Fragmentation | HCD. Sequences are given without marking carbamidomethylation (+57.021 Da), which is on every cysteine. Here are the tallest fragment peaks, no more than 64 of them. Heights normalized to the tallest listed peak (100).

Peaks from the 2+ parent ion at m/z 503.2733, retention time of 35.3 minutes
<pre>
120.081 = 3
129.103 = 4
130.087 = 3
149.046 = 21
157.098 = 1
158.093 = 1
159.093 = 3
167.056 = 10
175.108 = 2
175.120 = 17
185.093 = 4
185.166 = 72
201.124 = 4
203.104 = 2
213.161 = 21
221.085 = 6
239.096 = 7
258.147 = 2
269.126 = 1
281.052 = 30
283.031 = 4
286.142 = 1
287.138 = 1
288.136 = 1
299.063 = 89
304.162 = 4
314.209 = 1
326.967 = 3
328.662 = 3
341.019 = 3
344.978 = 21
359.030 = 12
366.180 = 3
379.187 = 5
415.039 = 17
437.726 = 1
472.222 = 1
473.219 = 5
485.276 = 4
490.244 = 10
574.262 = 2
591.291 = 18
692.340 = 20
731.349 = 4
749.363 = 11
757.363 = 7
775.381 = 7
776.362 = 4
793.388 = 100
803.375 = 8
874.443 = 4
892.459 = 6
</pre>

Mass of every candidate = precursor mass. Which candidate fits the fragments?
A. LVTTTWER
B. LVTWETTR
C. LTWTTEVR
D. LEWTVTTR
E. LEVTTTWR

Pick A, LVTTTWER. Matched b and y fragment ions: 9 for A, 6 for B, 2 for C, 2 for D and 2 for E.

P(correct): 99%
Assigned peaks:
m/z 175.120: y1
m/z 304.162: y2
m/z 490.244: y3
m/z 591.291: y4
m/z 692.340: y5
m/z 793.388: y6
m/z 892.459: y7
m/z 213.161: b2
m/z 314.209: b3
m/z 158.093: y1-17
m/z 287.138: y2-17
m/z 473.219: y3-17
m/z 574.262: y4-17
m/z 775.381: y6-18
m/z 776.362: y6-17
m/z 874.443: y7-18
m/z 437.726: y7-18(2+)
m/z 185.166: a2
m/z 175.108: internal-TT-28
m/z 185.093: internal-TT-18
m/z 201.124: internal-VT
m/z 203.104: internal-TT
m/z 288.136: internal-TW
m/z 159.093: imm W